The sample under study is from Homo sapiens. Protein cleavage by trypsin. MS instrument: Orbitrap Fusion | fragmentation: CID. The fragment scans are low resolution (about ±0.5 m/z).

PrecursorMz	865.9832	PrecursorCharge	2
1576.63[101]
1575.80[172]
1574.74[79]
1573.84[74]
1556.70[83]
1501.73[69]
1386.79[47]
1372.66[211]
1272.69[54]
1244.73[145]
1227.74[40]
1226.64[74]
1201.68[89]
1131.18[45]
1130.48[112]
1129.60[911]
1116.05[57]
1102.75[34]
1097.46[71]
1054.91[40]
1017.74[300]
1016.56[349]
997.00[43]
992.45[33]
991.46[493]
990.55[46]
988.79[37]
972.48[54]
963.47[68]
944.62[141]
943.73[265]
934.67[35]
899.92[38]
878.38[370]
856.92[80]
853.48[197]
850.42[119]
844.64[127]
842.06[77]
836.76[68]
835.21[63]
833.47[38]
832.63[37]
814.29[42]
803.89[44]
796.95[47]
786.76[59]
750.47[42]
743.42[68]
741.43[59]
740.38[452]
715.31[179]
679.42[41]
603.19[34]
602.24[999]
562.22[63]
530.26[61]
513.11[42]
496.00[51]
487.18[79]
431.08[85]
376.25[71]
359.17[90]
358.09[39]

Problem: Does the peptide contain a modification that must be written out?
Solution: The answer is yes: a TMT 6/10/11-plex tag on the N-terminus.

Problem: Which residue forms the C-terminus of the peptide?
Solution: That is arginine (R).

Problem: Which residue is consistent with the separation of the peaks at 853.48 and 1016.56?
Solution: Delta = 163.08; match: tyrosine (Y) (residue mass 163.06).

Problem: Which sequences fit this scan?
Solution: [+229.1629]-EQDIYLPIANVAR
ID confidence: very high

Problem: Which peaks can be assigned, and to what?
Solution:
359.17  b1
487.18  b2
530.26  y5
602.24  b3
603.19  b3+i
715.31  b4
740.38  y7
741.43  y7+i
850.42  a5
853.48  y8
856.92  precursor-H2O^2
878.38  b5
963.47  a6
991.46  b6
992.45  b6+i
1016.56  y9
1129.60  y10
1130.48  y10+i
1201.68  b8
1226.64  y11-H2O
1227.74  y11-H2O+i
1244.73  y11
1272.69  b9
1372.66  y12
1386.79  b10
1556.70  b12

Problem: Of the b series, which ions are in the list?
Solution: b1, b2, b3, b4, b5, b6, b8, b9, b10 and b12.

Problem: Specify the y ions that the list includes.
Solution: y5, y7, y8, y9, y10, y11 and y12.

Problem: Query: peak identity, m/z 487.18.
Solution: The signal at m/z 487.18 corresponds to b2, namely the first 2 residues (EQ), charge 1+.

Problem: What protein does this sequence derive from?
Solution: Nuclear transcription factor Y subunit beta (NFYB, P25208), residues 54 to 66.